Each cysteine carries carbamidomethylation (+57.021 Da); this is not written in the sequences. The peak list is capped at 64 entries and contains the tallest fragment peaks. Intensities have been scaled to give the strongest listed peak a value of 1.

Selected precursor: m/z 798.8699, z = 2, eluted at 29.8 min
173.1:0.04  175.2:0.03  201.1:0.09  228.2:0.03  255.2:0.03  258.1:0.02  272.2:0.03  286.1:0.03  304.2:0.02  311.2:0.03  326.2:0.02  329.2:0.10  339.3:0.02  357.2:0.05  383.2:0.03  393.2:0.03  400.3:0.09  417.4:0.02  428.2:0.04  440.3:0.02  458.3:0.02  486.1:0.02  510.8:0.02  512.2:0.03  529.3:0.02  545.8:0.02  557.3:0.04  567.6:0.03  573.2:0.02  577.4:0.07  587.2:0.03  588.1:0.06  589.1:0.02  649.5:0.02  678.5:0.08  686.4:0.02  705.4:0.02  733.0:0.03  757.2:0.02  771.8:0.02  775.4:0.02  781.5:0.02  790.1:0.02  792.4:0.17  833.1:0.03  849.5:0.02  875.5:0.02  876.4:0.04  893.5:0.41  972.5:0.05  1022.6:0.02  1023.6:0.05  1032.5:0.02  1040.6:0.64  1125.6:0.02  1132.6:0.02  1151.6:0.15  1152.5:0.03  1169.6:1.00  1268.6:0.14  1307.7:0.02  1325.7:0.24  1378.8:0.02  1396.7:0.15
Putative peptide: AEAGVEFTNTCLER [0.99]
PTMs: only the fixed ones
Elemental formula: C66H105N19O25S
Monoisotopic mass: 1595.7250 Da
Mass error: +0.2 ppm
Share of listed intensity explained: 82%
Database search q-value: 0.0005
Measured neutral mass: 1595.725 Da
Explained peaks:
173.1:0.04[a(2)]  175.2:0.03[y(1)]  201.1:0.09[b(2)]  228.2:0.03[?]  255.2:0.03[b(3)-NH3]  258.1:0.02[?]  272.2:0.03[b(3)]  286.1:0.03[y(2)-H2O]  304.2:0.02[y(2)]  311.2:0.03[b(4)-H2O]  326.2:0.02[?]  329.2:0.10[b(4)]  339.3:0.02[?]  357.2:0.05[?]  383.2:0.03[?]  393.2:0.03[?]  400.3:0.09[a(5) or y(3)-NH3]  417.4:0.02[y(3)]  428.2:0.04[b(5)]  440.3:0.02[?]  458.3:0.02[?]  486.1:0.02[?]  510.8:0.02[?]  512.2:0.03[?]  529.3:0.02[?]  545.8:0.02[?]  557.3:0.04[b(6)]  567.6:0.03[?]  573.2:0.02[?]  577.4:0.07[y(4)]  587.2:0.03[?]  588.1:0.06[?]  589.1:0.02[?]  649.5:0.02[?]  678.5:0.08[y(5)]  686.4:0.02[b(7)-H2O]  705.4:0.02[?]  733.0:0.03[?]  757.2:0.02[?]  771.8:0.02[?]  775.4:0.02[y(6)-NH3]  781.5:0.02[?]  790.1:0.02[prec-H2O(2+)]  792.4:0.17[y(6)]  833.1:0.03[?]  849.5:0.02[?]  875.5:0.02[y(7)-H2O]  876.4:0.04[y(7)-NH3]  893.5:0.41[y(7)]  972.5:0.05[?]  1022.6:0.02[y(8)-H2O]  1023.6:0.05[y(8)-NH3]  1032.5:0.02[?]  1040.6:0.64[y(8)]  1125.6:0.02[?]  1132.6:0.02[?]  1151.6:0.15[y(9)-H2O]  1152.5:0.03[?]  1169.6:1.00[y(9)]  1268.6:0.14[y(10)]  1307.7:0.02[y(11)-H2O]  1325.7:0.24[y(11)]  1378.8:0.02[?]  1396.7:0.15[y(12)]

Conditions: Recorded for this sample: run type: fraction series; organism: Candidatus Nanohaloarchaeum antarcticus with Halorubrum lacusprofundi (enrichment co-culture); material: cells (whole cell protein extract); extract: SDS-PAGE gel slice, in-gel trypsin digest; fraction: gel slice 175-315 kDa. The proteins underwent trypsin digestion. Measurements were performed with Orbitrap Fusion Lumos as the instrument. Fragment m/z values are accurate only to about 0.5.